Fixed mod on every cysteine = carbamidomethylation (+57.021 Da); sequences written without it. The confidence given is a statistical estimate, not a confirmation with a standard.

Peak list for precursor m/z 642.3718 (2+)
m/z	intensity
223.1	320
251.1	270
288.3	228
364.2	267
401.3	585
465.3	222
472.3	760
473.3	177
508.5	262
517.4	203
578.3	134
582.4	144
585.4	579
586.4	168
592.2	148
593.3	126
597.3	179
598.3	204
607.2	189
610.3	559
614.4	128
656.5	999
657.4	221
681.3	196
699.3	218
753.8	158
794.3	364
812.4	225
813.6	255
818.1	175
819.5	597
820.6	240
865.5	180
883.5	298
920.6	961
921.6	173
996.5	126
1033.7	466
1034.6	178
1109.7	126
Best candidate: SYITYAIALLR
Conf.: 99%
Elemental formula: C61H98N14O16
Share of listed intensity explained: 82%
Backbone bonds with an ion: 9 of 10
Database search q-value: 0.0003
Neutral mass: 1282.729 Da
Order not shown by the fragments: S1-Y2
Peak labels:
| m/z | ion |
|---|---|
| 223.1 | a_2+ |
| 251.1 | b_2+ |
| 288.3 | y_2+ |
| 364.2 | b_3+ |
| 401.3 | y_3+ |
| 465.3 | b_4+ |
| 472.3 | y_4+ |
| 473.3 | y_4+ isotope |
| 508.5 | y_9-H2O++ |
| 517.4 | y_9++ |
| 585.4 | y_5+ |
| 586.4 | y_5+ isotope |
| 610.3 | b_5-H2O+ |
| 656.5 | y_6+ |
| 657.4 | y_6+ isotope |
| 681.3 | b_6-H2O+ |
| 699.3 | b_6+ |
| 812.4 | b_7+ |
| 819.5 | y_7+ |
| 820.6 | y_7+ isotope |
| 865.5 | b_8-H2O+ |
| 883.5 | b_8+ |
| 920.6 | y_8+ |
| 921.6 | y_8+ isotope |
| 996.5 | b_9+ |
| 1033.7 | y_9+ |
| 1034.6 | y_9+ isotope |
| 1109.7 | b_10+ |

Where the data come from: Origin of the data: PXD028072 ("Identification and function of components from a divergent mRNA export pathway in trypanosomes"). Source species: Trypanosoma cruzi Dm28c. The sample: strain: Dm28c; treatment: pull-down bait TcSub2. The proteins were cleaved with trypsin. Run on LTQ Orbitrap XL ETD. Low-resolution MS/MS; allow 0.5 m/z on fragment masses.